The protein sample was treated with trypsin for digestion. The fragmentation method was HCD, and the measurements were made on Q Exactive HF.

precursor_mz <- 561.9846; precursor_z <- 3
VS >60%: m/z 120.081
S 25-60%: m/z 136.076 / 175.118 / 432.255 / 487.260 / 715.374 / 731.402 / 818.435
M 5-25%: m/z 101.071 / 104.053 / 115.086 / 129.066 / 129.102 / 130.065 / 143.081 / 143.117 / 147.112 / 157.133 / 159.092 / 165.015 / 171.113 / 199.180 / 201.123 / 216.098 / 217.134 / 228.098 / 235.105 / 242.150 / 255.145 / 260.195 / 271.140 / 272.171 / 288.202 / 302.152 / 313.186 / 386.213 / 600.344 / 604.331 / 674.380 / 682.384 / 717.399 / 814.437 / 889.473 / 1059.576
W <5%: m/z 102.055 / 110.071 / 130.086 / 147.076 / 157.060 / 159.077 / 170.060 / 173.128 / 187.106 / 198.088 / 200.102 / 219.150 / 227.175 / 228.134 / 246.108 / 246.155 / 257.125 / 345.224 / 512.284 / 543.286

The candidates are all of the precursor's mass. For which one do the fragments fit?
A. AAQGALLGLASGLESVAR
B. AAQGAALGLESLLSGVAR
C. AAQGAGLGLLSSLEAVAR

The answer is AAQGALLGLASGLESVAR, option A.

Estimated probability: 99%
Ions assigned: 101.07 -> Imm-Q | 102.06 -> Imm-E | 115.09 -> a2 | 143.08 -> b2 | 175.12 -> y1 | 198.09 -> int. ASG-H2O | 216.10 -> int. ASG | 242.15 -> int. GAL | 246.16 -> y2 | 257.13 -> int. AQG | 271.14 -> b3 | 345.22 -> y3 | 432.26 -> y4 | 512.28 -> b6 | 543.29 -> y5-H2O | 674.38 -> y6 | 682.38 -> b8 | 731.40 -> y7 | 818.44 -> y8 | 889.47 -> y9 | 1059.58 -> y11